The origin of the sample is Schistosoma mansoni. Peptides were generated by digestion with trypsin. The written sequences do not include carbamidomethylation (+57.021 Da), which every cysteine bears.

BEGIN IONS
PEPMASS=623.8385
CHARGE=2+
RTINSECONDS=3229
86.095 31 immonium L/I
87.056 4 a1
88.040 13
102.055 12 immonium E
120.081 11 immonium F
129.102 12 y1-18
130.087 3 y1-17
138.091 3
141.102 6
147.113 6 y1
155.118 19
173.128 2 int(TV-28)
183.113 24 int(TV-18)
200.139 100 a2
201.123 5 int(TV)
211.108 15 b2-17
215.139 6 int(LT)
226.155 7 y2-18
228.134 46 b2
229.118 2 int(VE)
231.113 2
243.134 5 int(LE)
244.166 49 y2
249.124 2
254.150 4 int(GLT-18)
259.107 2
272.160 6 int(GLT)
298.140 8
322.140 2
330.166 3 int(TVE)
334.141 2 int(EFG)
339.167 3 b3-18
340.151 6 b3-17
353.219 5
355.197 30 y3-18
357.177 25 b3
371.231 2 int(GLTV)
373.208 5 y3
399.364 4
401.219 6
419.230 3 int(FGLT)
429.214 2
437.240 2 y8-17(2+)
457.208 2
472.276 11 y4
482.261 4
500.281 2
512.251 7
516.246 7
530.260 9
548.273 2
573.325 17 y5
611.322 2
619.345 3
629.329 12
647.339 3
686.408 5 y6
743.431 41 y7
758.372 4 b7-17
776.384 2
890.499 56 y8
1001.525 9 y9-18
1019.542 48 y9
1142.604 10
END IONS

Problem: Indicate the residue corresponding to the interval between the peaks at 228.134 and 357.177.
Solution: The gap comes to 129.043. The residue that fits is glutamate (E), residue mass 129.043.

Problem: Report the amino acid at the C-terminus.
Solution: Residue: lysine (K).

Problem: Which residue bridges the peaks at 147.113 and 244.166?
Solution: A gap of 97.053 fits proline (P), residue mass 97.053.

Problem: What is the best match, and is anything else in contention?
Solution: NLEFGLTVEPK (confidence 99%)

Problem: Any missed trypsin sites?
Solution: No.

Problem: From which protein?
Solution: Probable hydroxyacylglutathione hydrolase (Q26547), residues 164 to 174 (not unique: other genes encoding it, 1).

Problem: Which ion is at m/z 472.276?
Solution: The peak at m/z 472.276 is y4: the last 4 residues (VEPK), charge 1+.